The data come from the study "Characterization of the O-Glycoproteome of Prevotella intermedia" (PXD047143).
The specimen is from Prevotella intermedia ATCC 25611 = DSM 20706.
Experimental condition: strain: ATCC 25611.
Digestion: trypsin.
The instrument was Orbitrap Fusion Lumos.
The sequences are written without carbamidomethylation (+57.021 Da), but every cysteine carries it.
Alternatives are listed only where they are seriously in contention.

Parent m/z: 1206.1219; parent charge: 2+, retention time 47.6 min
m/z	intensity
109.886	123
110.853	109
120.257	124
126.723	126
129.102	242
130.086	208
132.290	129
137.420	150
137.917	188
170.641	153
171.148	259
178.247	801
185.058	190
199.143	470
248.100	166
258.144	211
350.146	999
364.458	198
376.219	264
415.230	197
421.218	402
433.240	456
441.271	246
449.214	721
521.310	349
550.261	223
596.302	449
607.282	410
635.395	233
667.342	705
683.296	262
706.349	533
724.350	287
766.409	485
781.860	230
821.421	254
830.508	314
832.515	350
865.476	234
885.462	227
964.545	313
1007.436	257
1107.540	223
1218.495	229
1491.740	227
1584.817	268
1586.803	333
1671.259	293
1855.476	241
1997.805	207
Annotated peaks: 129.10 (y1-H2O) | 130.09 (y1-NH3) | 171.15 (a2) | 199.14 (b2) | 258.14 (y2-NH3) | 376.22 (y3) | 415.23 (y4-H2O) | 433.24 (y4) | 441.27 (b4) | 596.30 (y5) | 667.34 (y6) | 724.35 (b13²⁺) | 766.41 (y7) | 865.48 (y8) | 964.55 (y9)
Best hit: VVLESDSKTMEEVVVVAYGTQK
Probability: 90%
Other contenders: none close
Bonds covered: 9 of 21; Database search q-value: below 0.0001